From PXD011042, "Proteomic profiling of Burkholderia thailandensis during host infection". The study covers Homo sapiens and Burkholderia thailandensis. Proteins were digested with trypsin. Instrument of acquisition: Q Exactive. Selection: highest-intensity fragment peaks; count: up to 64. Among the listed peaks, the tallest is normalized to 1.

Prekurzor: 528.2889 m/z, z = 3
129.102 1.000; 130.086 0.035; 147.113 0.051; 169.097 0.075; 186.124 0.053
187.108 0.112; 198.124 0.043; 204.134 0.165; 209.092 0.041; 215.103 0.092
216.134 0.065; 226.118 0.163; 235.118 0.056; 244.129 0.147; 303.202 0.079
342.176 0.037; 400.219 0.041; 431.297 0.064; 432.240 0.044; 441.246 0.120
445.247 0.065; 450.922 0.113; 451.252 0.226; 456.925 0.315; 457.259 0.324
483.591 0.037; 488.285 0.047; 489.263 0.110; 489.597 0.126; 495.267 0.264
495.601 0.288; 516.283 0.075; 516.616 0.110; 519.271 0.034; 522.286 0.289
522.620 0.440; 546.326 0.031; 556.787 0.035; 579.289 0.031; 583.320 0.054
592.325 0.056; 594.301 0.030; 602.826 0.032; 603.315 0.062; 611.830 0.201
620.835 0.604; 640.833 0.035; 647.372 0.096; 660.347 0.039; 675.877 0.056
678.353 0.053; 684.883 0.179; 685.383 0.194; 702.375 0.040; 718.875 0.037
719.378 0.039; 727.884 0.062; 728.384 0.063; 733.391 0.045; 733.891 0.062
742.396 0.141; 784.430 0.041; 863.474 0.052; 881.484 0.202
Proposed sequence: VDKGSSKPHTDKVGK (almost certain)
Calculated mass: 1581.8475 Da | Bond coverage: 13 of 14 | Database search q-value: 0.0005 | Protein's organism: Burkholderia thailandensis | Neutral mass: 1581.845 Da | Residues whose order the peaks leave open: S6-K7
Fragment annotation: 147.113 = y1+; 204.134 = y2+; 303.202 = y3+; 431.297 = y4+; 546.326 = y5+; 647.372 = y6+; 784.430 = y7+; 881.484 = y8+; 441.246 = y8++; 592.325 = y11++; 620.835 = y12++; 684.883 = y13++; 456.925 = y13+++; 742.396 = y14++; 495.267 = y14+++; 215.103 = b2+; 400.219 = b4+; 244.129 = b5++; 702.375 = b7+; 519.271 = b10++; 640.833 = b12++; 718.875 = b14++; 129.102 = y1-H2O+; 130.086 = y1-NH3+; 186.124 = y2-H2O+; 863.474 = y8-H2O+; 432.240 = y8-H2O++; 583.320 = y11-H2O++; 611.830 = y12-H2O++; 675.877 = y13-H2O++; 733.391 = y14-H2O++; 187.108 = a2+; 522.286 = precursor-H2O+++; 198.124 = internal-SK-H2O; 216.134 = internal-SK; 235.118 = internal-PH; 579.289 = internal-PHTDK; 678.353 = internal-PHTDKV; 457.259 = y13+++ 13C; 495.601 = y14+++ 13C; 522.620 = precursor-H2O+++ 13C; 685.383 = y13++ 13C; 719.378 = b14++ 13C; 733.891 = y14-H2O++ 13C